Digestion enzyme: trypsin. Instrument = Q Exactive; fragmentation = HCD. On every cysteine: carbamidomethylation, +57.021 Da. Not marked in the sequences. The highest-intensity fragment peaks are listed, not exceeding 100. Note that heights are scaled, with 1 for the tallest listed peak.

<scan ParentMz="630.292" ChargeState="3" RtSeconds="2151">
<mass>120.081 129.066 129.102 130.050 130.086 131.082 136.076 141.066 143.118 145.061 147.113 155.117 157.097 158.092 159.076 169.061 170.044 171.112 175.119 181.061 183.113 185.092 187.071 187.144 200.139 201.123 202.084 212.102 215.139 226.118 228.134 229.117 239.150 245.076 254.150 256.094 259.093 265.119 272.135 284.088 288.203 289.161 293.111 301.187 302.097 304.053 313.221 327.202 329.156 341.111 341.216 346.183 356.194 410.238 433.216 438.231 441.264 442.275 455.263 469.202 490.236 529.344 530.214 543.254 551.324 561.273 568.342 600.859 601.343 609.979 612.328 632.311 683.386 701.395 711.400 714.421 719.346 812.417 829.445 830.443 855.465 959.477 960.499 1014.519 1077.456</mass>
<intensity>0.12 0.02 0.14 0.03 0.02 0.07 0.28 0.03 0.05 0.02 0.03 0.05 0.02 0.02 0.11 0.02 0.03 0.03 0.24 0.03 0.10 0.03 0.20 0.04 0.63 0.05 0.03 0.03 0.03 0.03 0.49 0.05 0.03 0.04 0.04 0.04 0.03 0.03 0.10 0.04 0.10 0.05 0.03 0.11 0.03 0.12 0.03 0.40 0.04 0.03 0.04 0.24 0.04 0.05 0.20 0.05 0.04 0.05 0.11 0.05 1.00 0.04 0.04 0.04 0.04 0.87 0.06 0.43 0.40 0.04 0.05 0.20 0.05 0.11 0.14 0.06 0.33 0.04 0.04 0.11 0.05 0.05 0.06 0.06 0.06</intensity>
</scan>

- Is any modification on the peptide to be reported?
  Nope.

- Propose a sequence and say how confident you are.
  1. NLVGALDEGDGESAAGSGGGR, 99%

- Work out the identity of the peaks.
  175.119: y1, 289.161: y3, 346.183: y4, 433.216: y5, 490.236: y6, 561.273: y7, 632.311: y8, 719.346: y9, 1077.456: y13, 228.134: b2, 327.202: b3, 455.263: b5, 568.342: b6, 812.417: b8, 158.092: y1-NH3, 272.135: y3-NH3, 329.156: y4-NH3, 438.231: b5-NH3, 551.324: b6-NH3, 200.139: a2, 129.066: internal GA, 129.102: internal VG-CO, 131.082: internal SA-CO, 141.066: internal SA-H2O, 145.061: internal GS, 157.097: internal VG, 159.076: internal SA, 169.061: internal EG-H2O, 187.071: internal EG, 201.123: internal LD-CO, 202.084: internal GSG, 229.117: internal LD, 245.076: internal DE, 284.088: internal DEG-H2O, 302.097: internal DEG, 341.216: internal LVGA
Likely interfering peptide: VRPCVVYGGADIGQQIR, charge 3, m/z 630.00; its peaks: 288.203: y2, 601.343: y5, 612.328: b5, 711.400: b6, 714.421: y6